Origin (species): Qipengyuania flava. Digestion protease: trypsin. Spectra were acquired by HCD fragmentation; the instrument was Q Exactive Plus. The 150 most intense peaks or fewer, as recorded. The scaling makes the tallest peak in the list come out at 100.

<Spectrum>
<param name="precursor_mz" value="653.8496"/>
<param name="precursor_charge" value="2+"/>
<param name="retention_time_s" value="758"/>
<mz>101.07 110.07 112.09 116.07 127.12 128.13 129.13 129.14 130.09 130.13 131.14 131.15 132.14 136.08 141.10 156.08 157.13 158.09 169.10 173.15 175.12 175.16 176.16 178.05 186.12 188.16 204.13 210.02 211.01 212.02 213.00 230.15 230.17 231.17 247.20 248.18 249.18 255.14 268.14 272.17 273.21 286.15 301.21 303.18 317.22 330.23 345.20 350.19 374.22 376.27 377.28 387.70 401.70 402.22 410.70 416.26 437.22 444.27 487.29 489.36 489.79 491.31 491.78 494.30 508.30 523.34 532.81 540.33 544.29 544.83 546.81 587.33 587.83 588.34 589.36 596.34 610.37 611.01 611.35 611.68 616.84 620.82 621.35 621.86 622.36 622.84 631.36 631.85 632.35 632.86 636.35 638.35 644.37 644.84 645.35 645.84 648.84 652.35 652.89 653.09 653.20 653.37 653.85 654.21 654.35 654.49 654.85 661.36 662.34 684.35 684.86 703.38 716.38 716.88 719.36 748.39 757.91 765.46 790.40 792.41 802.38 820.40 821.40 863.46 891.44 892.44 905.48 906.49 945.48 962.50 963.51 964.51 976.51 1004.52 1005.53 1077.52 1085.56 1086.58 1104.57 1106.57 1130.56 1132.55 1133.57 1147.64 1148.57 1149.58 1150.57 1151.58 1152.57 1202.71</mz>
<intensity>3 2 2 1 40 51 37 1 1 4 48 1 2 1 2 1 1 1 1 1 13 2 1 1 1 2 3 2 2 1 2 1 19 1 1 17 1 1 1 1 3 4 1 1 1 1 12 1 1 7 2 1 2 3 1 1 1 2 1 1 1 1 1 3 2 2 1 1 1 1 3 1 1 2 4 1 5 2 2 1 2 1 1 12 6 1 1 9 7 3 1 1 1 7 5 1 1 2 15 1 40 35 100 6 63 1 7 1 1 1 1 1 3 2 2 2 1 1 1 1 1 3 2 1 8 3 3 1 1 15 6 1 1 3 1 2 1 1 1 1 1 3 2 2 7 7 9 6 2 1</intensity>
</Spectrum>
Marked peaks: 101.07: imm(Q), 112.09: imm(R-NH3), 127.12: reporter ion, 128.13: reporter ion, 129.13: reporter ion, 129.14: reporter ion, 130.13: reporter ion, 131.14: reporter ion, 131.15: reporter ion, 132.14: reporter ion M+1, 136.08: imm(Y), 158.09: y1-NH3, 175.12: y1, 230.17: tag ion, 231.17: tag ion M+1, 286.15: y2-NH3, 303.18: y2, 345.20: b1, 374.22: a2, 402.22: b2, 416.26: y3, 487.29: y4, 588.34: y5, 644.84: precursor-H2O^2+, 645.35: precursor-H2O^2+ M+1, 653.85: precursor^2+, 654.35: precursor^2+ M+1, 662.34: b4, 719.36: b5, 792.41: a6, 802.38: b6-H2O, 820.40: b6, 821.40: b6 M+1, 891.44: b7, 892.44: b7 M+1, 905.48: y8, 906.49: y8 M+1, 945.48: y9-NH3, 962.50: y9, 963.51: y9 M+1, 964.51: y9 M+2, 1004.52: b8, 1005.53: b8 M+1
Rank 1: (tmt)-DGPYGTAIQR, 99%
Mass error: -2.6 ppm | Share of listed intensity explained: 60% | Order not fixed by the main ion series: P3-Y4